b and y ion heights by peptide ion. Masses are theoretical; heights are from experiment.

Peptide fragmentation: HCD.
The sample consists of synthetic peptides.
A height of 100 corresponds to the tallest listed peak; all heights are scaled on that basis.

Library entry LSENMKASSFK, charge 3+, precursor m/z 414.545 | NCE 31
```text
667.377 100 [y6]
564.771 57 [y10++]
912.461 57 [y8]
798.418 42 [y7]
444.209 31 [b4]
147.113 27 [y1]
201.123 23 [b2]
456.734 21 [y8++]
521.255 18 [y9++]
575.249 14 [b5]
399.713 6 [y7++]
468.245 3 [y4]
```

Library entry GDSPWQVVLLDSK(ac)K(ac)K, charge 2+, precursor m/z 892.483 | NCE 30
```text
1014.619 100 [y8]
915.551 68 [y7]
1113.688 52 [y9]
802.467 50 [y6]
689.383 48 [y5]
574.356 34 [y4]
317.218 24 [y2]
1241.746 24 [y10]
770.347 19 [b7]
762.943 17 [y12++]
487.324 10 [y3]
869.415 10 [b8]
147.113 8 [y1]
543.220 8 [b5]
671.278 8 [b6]
357.140 6 [b4]
982.499 6 [b9]
1427.826 6 [y11]
260.088 4 [b3]
806.459 3 [y13++]
```

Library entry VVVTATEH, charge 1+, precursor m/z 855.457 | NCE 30
```text
156.077 100 [y1]
386.167 97 [y3]
558.252 66 [y5]
285.119 46 [y2]
657.320 46 [y6]
457.204 44 [y4]
199.144 29 [b2]
298.213 26 [b3]
399.260 19 [b4]
700.388 17 [b7]
470.297 16 [b5]
```

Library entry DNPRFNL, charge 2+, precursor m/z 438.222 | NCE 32
```text
646.367 100 [y5]
230.077 16 [b2]
744.342 12 [b6]
132.102 10 [y1]
630.299 10 [b5]
483.231 7 [b4]
549.314 5 [y4]
323.687 2 [y5++]
```

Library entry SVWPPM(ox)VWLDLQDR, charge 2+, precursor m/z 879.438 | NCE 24
```text
693.348 100 [y11++]
786.387 24 [y12++]
1385.688 11 [y11]
1288.635 6 [y10]
373.187 3 [b3]
644.821 3 [y10++]
470.240 2 [b4]
531.289 2 [y4]
945.479 2 [y7]
```